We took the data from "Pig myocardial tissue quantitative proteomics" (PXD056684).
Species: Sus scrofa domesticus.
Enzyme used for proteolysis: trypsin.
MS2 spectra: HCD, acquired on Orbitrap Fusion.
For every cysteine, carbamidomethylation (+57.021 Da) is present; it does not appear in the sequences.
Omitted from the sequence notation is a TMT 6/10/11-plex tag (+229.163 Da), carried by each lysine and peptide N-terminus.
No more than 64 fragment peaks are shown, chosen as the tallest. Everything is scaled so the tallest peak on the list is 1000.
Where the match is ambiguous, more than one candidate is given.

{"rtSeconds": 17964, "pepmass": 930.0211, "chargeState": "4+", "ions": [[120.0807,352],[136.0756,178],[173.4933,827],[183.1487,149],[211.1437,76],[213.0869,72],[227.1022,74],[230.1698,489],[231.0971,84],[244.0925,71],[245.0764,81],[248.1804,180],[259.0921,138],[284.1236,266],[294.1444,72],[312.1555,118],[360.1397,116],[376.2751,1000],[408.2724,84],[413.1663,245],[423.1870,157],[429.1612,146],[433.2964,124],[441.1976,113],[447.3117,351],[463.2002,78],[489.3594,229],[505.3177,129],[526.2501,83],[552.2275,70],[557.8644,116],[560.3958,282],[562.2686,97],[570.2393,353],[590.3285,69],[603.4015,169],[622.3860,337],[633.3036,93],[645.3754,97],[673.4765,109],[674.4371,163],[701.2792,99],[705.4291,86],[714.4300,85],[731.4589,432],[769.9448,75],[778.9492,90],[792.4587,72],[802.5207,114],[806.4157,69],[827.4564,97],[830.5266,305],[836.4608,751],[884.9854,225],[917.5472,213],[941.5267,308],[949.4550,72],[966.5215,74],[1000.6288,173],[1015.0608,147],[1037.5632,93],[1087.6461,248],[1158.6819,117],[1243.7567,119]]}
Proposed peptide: KLDVTVEPSEDPLFPADELYGIVGANLK
ID confidence: 99%
Formula: C162[13C]12H277N34[15N]3O51 | Calculated monoisotopic mass: 3716.0533 Da | Precursor error: +0.5 ppm | Explained intensity: 60% | Bonds covered: 16 of 27 | Organism: Sus scrofa
Explained peaks: Imm-F = 120.0807; Imm-Y = 136.0756; internal-PL-CO = 183.1487; internal-PL = 211.1437; internal-DP = 213.0869; internal-EP = 227.1022; intact tag = 230.1698; internal-ED = 245.0764; internal-PAD = 284.1236; y1 = 376.2751; b3++ = 408.2724; internal-PADE = 413.1663; internal-PSED = 429.1612; y2 = 489.3594; internal-PADEL = 526.2501; b6++ = 557.8644; y3 = 603.4015; b7++ = 622.3860; y4 = 674.4371; b9-H2O++ = 705.4291; b9++ = 714.4300; y5 = 731.4589; b10-H2O++ = 769.9448; b10++ = 778.9492; b11-H2O++ = 827.4564; y6 = 830.5266; b11++ = 836.4608; b12++ = 884.9854; b13++ = 941.5267; y8 = 1000.6288; b14++ = 1015.0608; b7 = 1243.7567